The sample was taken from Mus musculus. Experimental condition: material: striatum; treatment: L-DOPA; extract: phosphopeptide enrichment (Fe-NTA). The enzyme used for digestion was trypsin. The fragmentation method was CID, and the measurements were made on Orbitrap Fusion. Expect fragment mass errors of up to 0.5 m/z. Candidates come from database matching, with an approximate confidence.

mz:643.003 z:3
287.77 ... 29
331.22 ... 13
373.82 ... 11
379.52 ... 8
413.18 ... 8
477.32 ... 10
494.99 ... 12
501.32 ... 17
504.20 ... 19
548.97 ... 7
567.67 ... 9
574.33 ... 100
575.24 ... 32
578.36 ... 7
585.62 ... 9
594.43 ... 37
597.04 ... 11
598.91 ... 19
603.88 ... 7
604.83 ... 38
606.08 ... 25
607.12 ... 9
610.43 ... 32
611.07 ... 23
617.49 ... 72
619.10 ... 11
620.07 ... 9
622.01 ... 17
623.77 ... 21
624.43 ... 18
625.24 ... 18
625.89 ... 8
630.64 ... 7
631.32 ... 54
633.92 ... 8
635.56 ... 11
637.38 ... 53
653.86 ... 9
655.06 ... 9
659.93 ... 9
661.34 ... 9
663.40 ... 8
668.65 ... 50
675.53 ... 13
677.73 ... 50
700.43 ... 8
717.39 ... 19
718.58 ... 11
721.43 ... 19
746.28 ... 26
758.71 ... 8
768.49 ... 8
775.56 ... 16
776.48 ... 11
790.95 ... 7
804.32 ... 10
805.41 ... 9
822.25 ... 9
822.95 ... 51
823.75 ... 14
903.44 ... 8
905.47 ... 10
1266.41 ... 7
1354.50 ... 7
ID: [TMT6plex]-GGS[Phospho]PLTTTQGGSPTK[TMT6plex]
Confidence in the match: secure, 99%
Formula: C73[13C]8H138N19[15N]2O30P
Protein match: Catenin delta-2 (Ctnnd2, O35927)
Residues: 262-276
Order not shown by the fragments: G1-L5, T14-K15
Peak assignments: {"y3^2+": 287.77, "b3-98 or b7-98^2+": 413.18, "y2": 477.32, "y3": 574.33, "y3 isotope": 575.24, "y10^2+": 603.88, "p-98^3+": 610.43, "b11^2+": 633.92, "p-18^3+": 637.38, "y4": 661.34, "b12-18^2+": 668.65, "b12^2+": 677.73, "b5": 721.43, "y6": 775.56, "y7": 903.44, "b7-18": 905.47, "b11": 1266.41}